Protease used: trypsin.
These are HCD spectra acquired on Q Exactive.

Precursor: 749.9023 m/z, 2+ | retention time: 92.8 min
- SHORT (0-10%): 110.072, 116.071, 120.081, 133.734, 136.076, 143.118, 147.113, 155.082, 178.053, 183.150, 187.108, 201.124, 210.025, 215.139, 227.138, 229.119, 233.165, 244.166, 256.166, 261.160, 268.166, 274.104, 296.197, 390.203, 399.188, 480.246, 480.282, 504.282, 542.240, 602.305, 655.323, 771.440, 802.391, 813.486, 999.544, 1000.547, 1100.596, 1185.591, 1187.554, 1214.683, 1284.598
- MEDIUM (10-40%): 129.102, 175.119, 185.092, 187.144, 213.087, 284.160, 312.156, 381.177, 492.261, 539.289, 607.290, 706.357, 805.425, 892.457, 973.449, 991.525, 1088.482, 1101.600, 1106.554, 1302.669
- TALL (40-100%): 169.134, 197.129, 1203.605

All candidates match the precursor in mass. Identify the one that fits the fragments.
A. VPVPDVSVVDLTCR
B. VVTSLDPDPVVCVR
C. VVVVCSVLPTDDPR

It's A: VPVPDVSVVDLTCR. In terms of matched b and y ions, the counts are 13 for A, 1 for B and 1 for C.

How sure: near certain
Fragment annotation: 169.13 (a2); 175.12 (y1); 185.09 (PD-CO internal); 187.11 (VS internal); 187.14 (LT-CO internal); 197.13 (b2); 201.12 (DL-CO internal); 213.09 (PD internal); 215.14 (LT internal); 229.12 (DL internal); 296.20 (b3); 312.16 (VPD internal); 399.19 (PDVS internal); 492.26 (y4); 602.31 (y11++); 607.29 (y5); 706.36 (y6); 805.43 (y7); 892.46 (y8); 991.53 (y9); 1106.55 (y10); 1185.59 (y11-H2O); 1203.61 (y11); 1302.67 (y12)